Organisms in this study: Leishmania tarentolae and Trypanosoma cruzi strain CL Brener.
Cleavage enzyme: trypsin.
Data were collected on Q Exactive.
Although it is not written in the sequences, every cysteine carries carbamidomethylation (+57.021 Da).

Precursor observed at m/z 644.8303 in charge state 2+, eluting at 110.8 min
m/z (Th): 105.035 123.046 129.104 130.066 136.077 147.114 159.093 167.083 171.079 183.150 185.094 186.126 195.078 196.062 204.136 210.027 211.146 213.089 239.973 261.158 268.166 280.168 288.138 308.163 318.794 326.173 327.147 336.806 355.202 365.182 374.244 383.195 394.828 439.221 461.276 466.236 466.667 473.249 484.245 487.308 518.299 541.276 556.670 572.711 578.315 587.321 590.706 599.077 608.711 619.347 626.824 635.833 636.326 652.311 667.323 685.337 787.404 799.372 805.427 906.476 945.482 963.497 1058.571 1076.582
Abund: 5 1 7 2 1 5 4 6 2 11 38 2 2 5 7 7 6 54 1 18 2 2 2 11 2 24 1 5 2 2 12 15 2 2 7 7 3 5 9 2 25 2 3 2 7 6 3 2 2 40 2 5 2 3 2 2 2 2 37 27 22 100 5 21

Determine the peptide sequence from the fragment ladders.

Taking the precursor at m/z 644.8303 with its charge of 2+, we get a neutral mass of 1287.646 Da.

y-ion series, C-terminus onward, starting at 19.018 (water plus a proton):
y1 147.114: +128.096 = K
y2 204.136: +57.022 = G
y3 261.158: +57.022 = G
y4 374.244: +113.086 = L/I
y5 461.276: +87.032 = S
y6 518.299: +57.023 = G
y7 619.347: +101.048 = T
y8 805.427: +186.080 = W
y9 906.476: +101.049 = T
y10 963.497: +57.021 = G
y11 1076.582: +113.085 = L/I
What is left from the last y ion to MH+: 212.07 = a mass that would fit D + P

b-ion ladder, read starting at the N-terminus, from a single proton (1.007):
b2 213.089: +212.082 = a mass that would fit D + P
b3 326.173: +113.084 = L/I
b4 383.195: +57.022 = G
b5 484.245: +101.050 = T

Sequence with mass gaps: [212.082]LGTWTGSLGGK. Any L could be I.

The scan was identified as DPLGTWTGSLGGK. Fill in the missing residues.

DP accounts for the 212.082 gap (calc. 212.080).
The peptide's calculated mass is 1287.646 Da.

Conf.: 99%
Labelled peaks:
- 147.114: y1
- 204.136: y2
- 261.158: y3
- 374.244: y4
- 461.276: y5
- 518.299: y6
- 619.347: y7
- 805.427: y8
- 906.476: y9
- 963.497: y10
- 1076.582: y11
- 587.321: y12^2+
- 213.089: b2
- 326.173: b3
- 383.195: b4
- 484.245: b5
- 129.104: y1-H2O
- 186.126: y2-H2O
- 945.482: y10-H2O
- 473.249: y10-H2O^2+
- 1058.571: y11-H2O
- 578.315: y12-H2O^2+
- 195.078: b2-H2O
- 308.163: b3-H2O
- 365.182: b4-H2O
- 466.236: b5-H2O
- 652.311: b6-H2O
- 185.094: a2
- 355.202: a4
- 635.833: precursor-H2O^2+
- 636.326: precursor-NH3^2+
- 183.150: internal-PL-CO
- 211.146: internal-PL
- 268.166: internal-PLG
- 288.138: internal-TW
- 159.093: Imm-W